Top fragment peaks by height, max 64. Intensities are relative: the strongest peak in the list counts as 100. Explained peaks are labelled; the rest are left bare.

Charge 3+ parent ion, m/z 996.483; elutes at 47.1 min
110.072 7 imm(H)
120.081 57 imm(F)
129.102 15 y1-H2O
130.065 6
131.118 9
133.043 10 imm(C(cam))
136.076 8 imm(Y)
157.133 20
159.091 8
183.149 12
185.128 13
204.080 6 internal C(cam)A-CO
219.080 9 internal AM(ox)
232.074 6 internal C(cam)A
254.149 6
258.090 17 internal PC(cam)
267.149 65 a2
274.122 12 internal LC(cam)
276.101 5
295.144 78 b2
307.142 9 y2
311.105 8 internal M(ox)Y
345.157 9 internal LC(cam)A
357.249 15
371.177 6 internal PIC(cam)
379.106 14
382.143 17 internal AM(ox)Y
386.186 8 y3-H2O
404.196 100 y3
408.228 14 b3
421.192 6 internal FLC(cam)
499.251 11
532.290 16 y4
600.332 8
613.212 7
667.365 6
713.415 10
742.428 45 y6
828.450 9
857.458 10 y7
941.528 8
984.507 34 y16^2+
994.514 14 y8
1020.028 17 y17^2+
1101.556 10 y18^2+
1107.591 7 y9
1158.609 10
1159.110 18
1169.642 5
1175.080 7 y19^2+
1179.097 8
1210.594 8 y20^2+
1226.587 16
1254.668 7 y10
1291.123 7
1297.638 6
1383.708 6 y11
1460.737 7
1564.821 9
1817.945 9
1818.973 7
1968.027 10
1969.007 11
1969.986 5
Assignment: FFLC(cam)AM(ox)YAPIC(cam)TLEFLHDPIKPC(cam)K [secure]
PTMs: carbamidomethylation on C4, oxidation on M6, carbamidomethylation on C11 and carbamidomethylation on C23; Bond coverage: 16 of 23; Protein: Secreted frizzled-related protein 4 (SFRP4, Q6FHJ7); Position in protein: 75-98; Protein's organism: Homo sapiens; Precursor neutral mass: 2986.427 Da; Order not shown by the fragments: P9-L13, P19-I20, C23-K24
Probable co-eluting peptide: AILDKLHNLNSNWFPEGSKPFIYQEVIDLGGEPIK (4+), giving 185.128 (b2); 357.249 (y3); 600.332 (y6); 713.415 (y7); 828.450 (y8); 941.528 (y9); 1169.642 (y11)

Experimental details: In terms of species, the sample is from Homo sapiens. The method of fragmentation was HCD.